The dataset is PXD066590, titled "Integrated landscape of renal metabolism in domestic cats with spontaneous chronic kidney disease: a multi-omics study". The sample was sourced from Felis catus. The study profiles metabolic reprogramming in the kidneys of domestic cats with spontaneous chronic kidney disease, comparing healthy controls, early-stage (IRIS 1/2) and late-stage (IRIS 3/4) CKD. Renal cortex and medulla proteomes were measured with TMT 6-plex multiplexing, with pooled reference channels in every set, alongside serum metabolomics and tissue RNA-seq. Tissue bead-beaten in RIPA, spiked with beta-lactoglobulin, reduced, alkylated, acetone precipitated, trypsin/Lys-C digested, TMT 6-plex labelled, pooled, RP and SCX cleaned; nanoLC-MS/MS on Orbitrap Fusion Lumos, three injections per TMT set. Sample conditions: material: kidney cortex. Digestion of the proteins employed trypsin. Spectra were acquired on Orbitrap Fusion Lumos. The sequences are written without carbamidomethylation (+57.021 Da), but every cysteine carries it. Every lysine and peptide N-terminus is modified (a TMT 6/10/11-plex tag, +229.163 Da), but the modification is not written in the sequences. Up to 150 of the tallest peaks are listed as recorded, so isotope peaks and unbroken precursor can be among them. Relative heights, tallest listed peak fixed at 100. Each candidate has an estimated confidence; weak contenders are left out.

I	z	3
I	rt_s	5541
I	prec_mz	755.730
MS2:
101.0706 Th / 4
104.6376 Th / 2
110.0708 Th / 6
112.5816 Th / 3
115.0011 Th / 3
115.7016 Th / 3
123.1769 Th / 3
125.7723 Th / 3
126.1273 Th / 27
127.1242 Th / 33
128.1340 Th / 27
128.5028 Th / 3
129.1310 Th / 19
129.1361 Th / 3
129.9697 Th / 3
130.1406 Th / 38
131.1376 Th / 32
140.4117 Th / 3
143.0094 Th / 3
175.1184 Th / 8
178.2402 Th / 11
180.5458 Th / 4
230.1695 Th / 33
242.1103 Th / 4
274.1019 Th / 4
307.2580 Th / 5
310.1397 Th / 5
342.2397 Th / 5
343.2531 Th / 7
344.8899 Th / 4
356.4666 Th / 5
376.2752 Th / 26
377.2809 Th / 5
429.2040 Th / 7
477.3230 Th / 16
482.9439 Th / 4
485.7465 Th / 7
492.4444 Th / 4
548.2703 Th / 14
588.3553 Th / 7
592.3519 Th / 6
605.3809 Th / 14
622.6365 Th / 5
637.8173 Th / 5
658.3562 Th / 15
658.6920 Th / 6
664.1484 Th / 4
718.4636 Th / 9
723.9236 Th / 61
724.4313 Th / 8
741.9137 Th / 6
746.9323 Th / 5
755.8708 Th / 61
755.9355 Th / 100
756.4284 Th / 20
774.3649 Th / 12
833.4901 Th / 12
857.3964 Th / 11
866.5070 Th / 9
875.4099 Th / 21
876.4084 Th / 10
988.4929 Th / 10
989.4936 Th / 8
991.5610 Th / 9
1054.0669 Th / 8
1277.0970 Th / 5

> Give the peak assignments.
y1 +K	376.2752
y2 +T	477.3230
y3 +Q	605.3809
y4 +L	718.4636
y5 +D	833.4901
y7 +SA	991.5610
b3 +ACS	548.2703
b5 +PE	774.3649
b6 +T	875.4099
b7 +L	988.4929
y3-NH3	588.3553
b6-H2O	857.3964
internal-SAD	274.1019
imm(Q)	101.0706
intact tag	230.1695
reporter	126.1273
reporter	127.1242
reporter	128.1340
reporter	129.1310
reporter	129.1361
reporter	130.1406
reporter	131.1376
y1 isotope	377.2809
b6 isotope	876.4084
b7 isotope	989.4936

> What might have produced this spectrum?
ACSPETLSQASADLQTK
Est. probability: 0.99
Runners-up: -

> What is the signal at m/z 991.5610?
Ion y7 is the peak at m/z 991.5610: the last 7 residues (SADLQTK), charge 1+.